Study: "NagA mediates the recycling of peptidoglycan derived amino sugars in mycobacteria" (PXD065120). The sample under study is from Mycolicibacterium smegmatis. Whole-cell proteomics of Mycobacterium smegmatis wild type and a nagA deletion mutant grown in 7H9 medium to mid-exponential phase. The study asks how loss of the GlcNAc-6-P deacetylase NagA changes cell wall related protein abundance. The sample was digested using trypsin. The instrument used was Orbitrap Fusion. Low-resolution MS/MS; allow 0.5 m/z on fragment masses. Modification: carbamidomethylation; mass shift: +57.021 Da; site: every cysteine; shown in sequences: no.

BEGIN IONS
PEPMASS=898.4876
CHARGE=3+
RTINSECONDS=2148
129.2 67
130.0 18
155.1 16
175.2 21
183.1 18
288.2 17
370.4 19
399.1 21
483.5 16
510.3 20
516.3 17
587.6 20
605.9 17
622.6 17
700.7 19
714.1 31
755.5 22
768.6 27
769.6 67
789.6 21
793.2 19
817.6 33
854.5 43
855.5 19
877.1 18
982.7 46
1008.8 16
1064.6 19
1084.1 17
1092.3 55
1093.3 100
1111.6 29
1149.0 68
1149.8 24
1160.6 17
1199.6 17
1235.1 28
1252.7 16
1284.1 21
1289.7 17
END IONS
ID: KVAVIGYGSQGHAHSLSLRDSGVQVK - tentative
Observed mass: 2692.441 Da
Annotated peaks:
- y15++, 817.6
- y21++, 1092.3
- y22++, 1149.0
- b23++, 1160.6
- y1-H2O+, 129.2